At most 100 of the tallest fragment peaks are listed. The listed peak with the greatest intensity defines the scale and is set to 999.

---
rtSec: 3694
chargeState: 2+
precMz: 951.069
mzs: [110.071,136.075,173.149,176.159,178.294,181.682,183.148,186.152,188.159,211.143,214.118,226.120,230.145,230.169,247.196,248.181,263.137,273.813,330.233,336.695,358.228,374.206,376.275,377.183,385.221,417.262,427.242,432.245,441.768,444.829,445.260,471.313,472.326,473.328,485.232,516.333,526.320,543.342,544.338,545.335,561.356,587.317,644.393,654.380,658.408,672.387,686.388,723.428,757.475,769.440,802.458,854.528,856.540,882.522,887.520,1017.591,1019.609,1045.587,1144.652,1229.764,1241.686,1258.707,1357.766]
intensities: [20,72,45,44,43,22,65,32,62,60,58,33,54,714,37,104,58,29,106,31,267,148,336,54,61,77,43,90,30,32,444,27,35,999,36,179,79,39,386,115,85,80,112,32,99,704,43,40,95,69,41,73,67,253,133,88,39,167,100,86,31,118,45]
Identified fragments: 376.275 (y1 +K(tmt)), 473.328 (y2 +P), 757.475 (y5 +NVA), 856.540 (y6 +V), 1019.609 (y7 +Y), 358.228 (b1 +(tmt)-Q), 445.260 (b2 +S), 672.387 (b4 +VQ), 769.440 (b5 +P), 882.522 (b6 +L), 1045.587 (b7 +Y), 1144.652 (b8 +V), 1258.707 (b9 +N), 1357.766 (b10 +V), 526.320 (b3-H2O), 654.380 (b4-H2O), 330.233 (a1), 417.262 (a2), 516.333 (a3), 644.393 (a4), 854.528 (a6), 1017.591 (a7), 183.148 (PL-CO internal), 211.143 (PL internal), 214.118 (VN internal), 226.120 (QP internal), 263.137 (YV internal), 374.206 (PLY internal), 377.183 (YVN internal), 587.317 (PLYVN internal), 686.388 (PLYVNV internal), 136.075 (imm Y), 230.169 (intact tag)
Sequence: (tmt)-QSVQPLYVNVAPK(tmt)
Estimated confidence: 0.99
Chemical formula: C82[13C]8H147N19[15N]2O23
Matched intensity: 75%
Backbone bonds with an ion: 11 of 12
From protein: Vascular cell adhesion protein 1 (Vcam1, P29533)
Protein positions: 500-512

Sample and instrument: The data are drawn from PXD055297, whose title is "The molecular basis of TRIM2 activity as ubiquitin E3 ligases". The study covers Homo sapiens and Mus musculus. Experimental condition: method: TMT isobaric labelling, high pH reversed-phase fractionation, nanoLC-MS/MS DDA; fraction: fraction 3. Protein cleavage by trypsin. Dissociation method: HCD.